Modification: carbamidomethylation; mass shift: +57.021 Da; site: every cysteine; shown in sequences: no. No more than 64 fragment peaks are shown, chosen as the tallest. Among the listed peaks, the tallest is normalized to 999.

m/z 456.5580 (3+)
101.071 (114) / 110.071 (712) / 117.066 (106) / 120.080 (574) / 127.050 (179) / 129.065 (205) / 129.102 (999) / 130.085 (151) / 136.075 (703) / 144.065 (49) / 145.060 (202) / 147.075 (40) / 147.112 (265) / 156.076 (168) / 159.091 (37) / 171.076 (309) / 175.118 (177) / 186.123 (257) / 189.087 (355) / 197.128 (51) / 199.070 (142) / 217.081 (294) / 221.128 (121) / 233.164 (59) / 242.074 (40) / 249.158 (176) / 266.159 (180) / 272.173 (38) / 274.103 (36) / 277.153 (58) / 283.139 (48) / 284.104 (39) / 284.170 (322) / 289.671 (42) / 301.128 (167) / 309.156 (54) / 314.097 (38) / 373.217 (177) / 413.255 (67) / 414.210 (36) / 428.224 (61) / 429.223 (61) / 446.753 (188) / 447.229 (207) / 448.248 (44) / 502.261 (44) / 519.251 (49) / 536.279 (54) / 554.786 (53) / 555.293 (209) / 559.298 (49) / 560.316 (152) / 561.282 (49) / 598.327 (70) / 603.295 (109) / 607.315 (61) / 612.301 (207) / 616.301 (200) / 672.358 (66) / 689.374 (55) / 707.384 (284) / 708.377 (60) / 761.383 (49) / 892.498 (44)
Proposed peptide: [+43.0058]-TDTDGKFLYHK (high)
Formula: C61H90N16O20
Matched intensity: 70%
Measured neutral mass: 1366.652 Da
Explained peaks:
H immonium 110.071
a1+ 117.066
F immonium 120.080
y1-H2O+ 129.102
y1-NH3+ 130.085
Y immonium 136.075
b1+ 145.060
y1+ 147.112
int GK 186.123
int DT-CO 189.087
int DT-H2O 199.070
int DT 217.081
b2-H2O+ 242.074
int LY-CO 249.158
y2-H2O+ 266.159
int TDG 274.103
int LY 277.153
y2+ 284.170
int YH 301.128
int LYH 414.210
y3-H2O+ 429.223
y7++ 446.753
y3+ 447.229
y9++ 554.786
y4+ 560.316
int FLYH 561.282
y10-H2O++ 603.295
y10++ 612.301
y5+ 707.384
y7+ 892.498

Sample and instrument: The origin of the sample is Homo sapiens. Conditions of this sample: material: urine; method: MStern blot, Q Exactive, 75 min gradient, DDA. Proteolytic enzyme: trypsin. Peptides were fragmented with HCD.